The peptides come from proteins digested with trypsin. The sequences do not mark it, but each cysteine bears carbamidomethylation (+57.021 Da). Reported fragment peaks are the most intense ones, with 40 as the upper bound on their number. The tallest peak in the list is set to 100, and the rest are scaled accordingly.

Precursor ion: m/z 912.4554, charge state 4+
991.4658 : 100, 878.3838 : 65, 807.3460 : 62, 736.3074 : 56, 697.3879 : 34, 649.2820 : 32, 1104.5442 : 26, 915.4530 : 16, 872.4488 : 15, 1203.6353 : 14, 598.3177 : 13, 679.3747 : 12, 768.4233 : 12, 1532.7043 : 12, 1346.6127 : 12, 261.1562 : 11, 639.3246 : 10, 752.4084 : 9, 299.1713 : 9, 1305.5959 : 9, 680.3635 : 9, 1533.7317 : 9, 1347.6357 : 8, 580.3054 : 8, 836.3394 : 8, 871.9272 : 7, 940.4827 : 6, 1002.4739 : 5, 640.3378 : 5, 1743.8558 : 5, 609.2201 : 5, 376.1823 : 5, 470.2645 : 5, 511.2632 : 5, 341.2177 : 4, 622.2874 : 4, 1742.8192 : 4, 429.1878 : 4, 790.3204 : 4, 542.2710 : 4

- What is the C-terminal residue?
  Lysine [K].

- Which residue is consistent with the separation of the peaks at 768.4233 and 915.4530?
  The gap amounts to 147.0297; the matching residue is methionine (M) with oxidation at residue mass 147.0354.

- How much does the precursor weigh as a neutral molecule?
  3645.792 Da, obtained as 4 × (m/z − 1.00728).

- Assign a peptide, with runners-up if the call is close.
  EVLQQVAM[+15.9949]SSTDLGQLSTPIWNQILAASGSEDNK
Probability: 99%

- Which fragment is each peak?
  261.1562: y2
299.1713: int(QVA)
341.2177: int(VLQ)
376.1823: y3
429.1878: int(WNQ)
470.2645: b4
511.2632: int(PIWN)
542.2710: int(IWNQ)
580.3054: b5-H2O
598.3177: b5
639.3246: int(PIWNQ)
649.2820: y6
679.3747: b6-H2O
680.3635: b6-NH3
697.3879: b6
736.3074: y7
752.4084: int(PIWNQI)
768.4233: b7
790.3204: y8-NH3
807.3460: y8
871.9272: y16^2
878.3838: y9
915.4530: b8
991.4658: y10
1104.5442: y11
1305.5959: b12

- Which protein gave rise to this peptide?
  TATA-binding protein interacting (TIP20) domain-containing protein (SMACR_07972, A0A8S8ZMD9), residues 1018 to 1051.

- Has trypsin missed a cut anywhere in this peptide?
  Zero.

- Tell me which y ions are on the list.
  y2, y3, y6, y7, y8, y9, y10, y11 and y16.